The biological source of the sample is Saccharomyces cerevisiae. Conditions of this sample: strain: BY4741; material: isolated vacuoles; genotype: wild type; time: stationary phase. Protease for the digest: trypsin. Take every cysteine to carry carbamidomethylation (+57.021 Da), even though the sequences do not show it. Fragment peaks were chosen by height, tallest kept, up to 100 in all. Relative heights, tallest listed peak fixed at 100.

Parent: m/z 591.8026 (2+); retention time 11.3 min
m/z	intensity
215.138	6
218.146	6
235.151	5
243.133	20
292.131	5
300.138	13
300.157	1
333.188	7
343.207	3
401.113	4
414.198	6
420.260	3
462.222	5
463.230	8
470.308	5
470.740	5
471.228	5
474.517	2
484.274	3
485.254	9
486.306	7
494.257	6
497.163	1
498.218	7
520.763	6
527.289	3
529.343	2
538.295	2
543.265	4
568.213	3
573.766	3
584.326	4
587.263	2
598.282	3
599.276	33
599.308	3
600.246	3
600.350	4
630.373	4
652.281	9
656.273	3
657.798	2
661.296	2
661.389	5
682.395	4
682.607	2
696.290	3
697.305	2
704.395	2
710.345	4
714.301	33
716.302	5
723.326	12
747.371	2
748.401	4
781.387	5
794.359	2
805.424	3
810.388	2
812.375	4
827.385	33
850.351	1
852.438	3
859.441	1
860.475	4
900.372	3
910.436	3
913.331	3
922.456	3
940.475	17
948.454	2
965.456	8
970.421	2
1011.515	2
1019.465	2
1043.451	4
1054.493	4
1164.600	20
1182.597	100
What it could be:
1) EILLDHEDAK, very strong
Mods: none; Chemical formula: C51H83N13O19; Theoretical neutral mass: 1181.5928 Da; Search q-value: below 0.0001; Taxon: Saccharomyces cerevisiae
Marked peaks:
a2+	215.14
y2+	218.15
b2+	243.13
y5++	300.14
y7++	414.20
y4+	462.22
y8++	470.74
internal-DHED	497.16
y9++	527.29
b5+	584.33
y5+	599.28
y6-H2O+	696.29
y6+	714.30
y7+	827.39
y8-H2O+	922.46
y8+	940.48
b8+	965.46
precursor+	1182.60